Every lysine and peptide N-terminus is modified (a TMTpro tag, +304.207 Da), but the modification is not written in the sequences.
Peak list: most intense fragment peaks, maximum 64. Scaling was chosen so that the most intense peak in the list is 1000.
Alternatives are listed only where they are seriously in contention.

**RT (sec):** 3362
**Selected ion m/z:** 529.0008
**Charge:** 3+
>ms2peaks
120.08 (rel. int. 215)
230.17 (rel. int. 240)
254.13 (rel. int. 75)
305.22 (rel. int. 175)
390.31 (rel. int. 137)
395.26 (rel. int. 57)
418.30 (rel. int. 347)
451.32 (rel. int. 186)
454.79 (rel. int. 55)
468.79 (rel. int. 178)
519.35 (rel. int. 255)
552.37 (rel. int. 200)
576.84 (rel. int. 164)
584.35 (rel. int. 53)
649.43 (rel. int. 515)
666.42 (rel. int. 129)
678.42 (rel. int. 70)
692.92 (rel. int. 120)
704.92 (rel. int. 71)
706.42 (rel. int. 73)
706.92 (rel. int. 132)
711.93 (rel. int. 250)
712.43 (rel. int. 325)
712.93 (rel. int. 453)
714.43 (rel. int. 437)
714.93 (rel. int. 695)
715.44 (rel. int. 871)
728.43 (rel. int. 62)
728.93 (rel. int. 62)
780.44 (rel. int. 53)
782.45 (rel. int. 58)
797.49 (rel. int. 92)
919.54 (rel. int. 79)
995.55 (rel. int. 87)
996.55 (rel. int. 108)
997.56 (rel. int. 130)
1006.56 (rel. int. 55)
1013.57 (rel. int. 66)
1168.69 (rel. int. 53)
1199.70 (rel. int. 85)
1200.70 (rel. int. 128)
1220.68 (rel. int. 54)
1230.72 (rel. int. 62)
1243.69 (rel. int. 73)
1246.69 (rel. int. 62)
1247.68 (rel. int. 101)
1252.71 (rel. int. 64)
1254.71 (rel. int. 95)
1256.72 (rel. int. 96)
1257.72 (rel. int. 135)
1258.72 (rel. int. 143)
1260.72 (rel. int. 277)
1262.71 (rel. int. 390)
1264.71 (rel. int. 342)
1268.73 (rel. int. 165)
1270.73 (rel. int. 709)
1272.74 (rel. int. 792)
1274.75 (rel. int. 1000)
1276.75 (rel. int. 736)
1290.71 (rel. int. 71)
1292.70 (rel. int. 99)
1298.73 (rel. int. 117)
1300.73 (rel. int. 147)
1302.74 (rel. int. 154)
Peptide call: ITFNRPTK 0.99
PTMs: only the fixed ones
Monoisotopic mass: 1583.9645 Da
Precursor mass error: +10.2 ppm
Matched intensity: 18%
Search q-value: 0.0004
Measured neutral mass: 1583.981 Da
Fragment assignments:
immonium F: 120.08
tag ion: 305.22
a(1): 390.31
b(1): 418.30
y(1): 451.32
b(5)++: 468.79
b(2): 519.35
y(2): 552.37
y(7)++: 584.35
y(3): 649.43
b(3): 666.42
b(5)-NH3: 919.54

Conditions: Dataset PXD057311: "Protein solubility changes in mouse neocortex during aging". The sample comes from Mus musculus. Sample details: run type: fraction series; material: neocortex; fraction: basic pH fraction 30. Protease for the digest: trypsin. Instrument: Orbitrap Exploris 480 (fragmentation by HCD).